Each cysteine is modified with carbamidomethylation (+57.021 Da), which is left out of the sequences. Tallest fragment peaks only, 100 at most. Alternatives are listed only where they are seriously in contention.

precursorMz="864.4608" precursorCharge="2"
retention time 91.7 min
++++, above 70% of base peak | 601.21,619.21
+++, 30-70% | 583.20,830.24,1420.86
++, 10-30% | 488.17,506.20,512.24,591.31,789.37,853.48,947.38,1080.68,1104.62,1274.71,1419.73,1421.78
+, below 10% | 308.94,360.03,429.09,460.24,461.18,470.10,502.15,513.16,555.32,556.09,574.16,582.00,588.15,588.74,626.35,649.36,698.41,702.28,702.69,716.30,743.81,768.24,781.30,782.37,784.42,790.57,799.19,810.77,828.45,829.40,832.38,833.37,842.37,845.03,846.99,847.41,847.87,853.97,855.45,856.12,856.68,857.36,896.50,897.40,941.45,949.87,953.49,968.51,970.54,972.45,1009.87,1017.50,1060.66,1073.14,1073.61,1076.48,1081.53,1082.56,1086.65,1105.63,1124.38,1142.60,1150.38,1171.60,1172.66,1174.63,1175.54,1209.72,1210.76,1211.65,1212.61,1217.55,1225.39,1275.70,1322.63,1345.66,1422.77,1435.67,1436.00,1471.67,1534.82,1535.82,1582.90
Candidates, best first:
1. HGNPIELADQVFLFK (high)
Mods: none
Molecular formula: C81H122N20O22
Calculated monoisotopic mass: 1726.9043 Da
Bonds covered: 7 of 14
Stretches of unproven order: H1-N3, L7-A8, Q10-V11, F12-K15
Ions assigned: 502.15 [b5-NH3], 832.38 [b8], 896.50 [y7], 947.38 [b9], 1080.68 [y9], 1081.53 [y9 13C], 1174.63 [b11], 1209.72 [y10], 1210.76 [y10 13C], 1322.63 [y11], 1419.73 [y12]

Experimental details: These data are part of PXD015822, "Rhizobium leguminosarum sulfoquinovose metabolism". Species of origin: Rhizobium cf. leguminosarum. Conditions of this sample: material: whole cell lysate; treatment: sulfoquinovose. Digestion of the proteins employed trypsin. MS/MS on LTQ Orbitrap Elite, fragmentation by CID. The fragment scans are low resolution (about ±0.5 m/z).